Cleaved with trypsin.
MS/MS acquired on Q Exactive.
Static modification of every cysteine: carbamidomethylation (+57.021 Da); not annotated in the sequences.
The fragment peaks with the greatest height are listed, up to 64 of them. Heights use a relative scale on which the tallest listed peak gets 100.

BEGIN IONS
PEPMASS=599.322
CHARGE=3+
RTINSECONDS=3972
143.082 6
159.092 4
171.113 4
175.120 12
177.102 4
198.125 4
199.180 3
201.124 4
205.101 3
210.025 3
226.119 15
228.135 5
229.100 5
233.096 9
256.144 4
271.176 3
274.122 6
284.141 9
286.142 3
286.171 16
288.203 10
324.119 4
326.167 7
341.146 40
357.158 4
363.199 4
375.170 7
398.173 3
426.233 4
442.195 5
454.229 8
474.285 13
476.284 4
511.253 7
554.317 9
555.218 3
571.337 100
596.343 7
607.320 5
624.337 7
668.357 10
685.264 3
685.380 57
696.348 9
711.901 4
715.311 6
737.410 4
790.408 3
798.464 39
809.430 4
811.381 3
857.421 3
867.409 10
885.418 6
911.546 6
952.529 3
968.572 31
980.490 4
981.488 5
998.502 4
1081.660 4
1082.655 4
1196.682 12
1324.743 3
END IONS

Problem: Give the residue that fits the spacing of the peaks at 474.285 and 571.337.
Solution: The separation is 97.052, consistent with proline (P) at residue mass 97.053.

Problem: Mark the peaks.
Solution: b2+ 143.082; imm(W) 159.092; internal LG 171.113; y1+ 175.120; internal PQ-CO 198.125; internal MT-CO 205.101; internal PQ 226.119; internal LN 228.135; internal MT 233.096; internal PW-CO 256.144; y2-NH3+ 271.176; b3+ 274.122; internal PW 284.141; internal DLG 286.142; y4++ 286.171; y2+ 288.203; internal PQD 341.146; b4-H2O+ 357.158; b4+ 375.170; internal TPQD 442.195; internal PQDL 454.229; y3+ 474.285; internal PQDLG 511.253; y4-NH3+ 554.317; y4+ 571.337; internal PQDLGL 624.337; y5-NH3+ 668.357; y5+ 685.380; b7+ 715.311; y6+ 798.464; a9+ 857.421; b9-H2O+ 867.409; b9+ 885.418; y7+ 911.546; y8+ 968.572; b10-H2O+ 980.490; b10+ 998.502; y9+ 1081.660; y9+ isotope 1082.655; y10+ 1196.682; y11+ 1324.743

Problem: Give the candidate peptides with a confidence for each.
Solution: AAMTPQDLGLLNPWLR
Estimated confidence: very strong

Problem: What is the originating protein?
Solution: Carbonic anhydrase (FUG_LOCUS542055, A0A2H3GCK8, Gibberella zeae), residues 116 to 131.

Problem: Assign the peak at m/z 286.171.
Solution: m/z: 286.171 | Ion: y4++ | Description: the last 4 residues (PWLR), charge 2+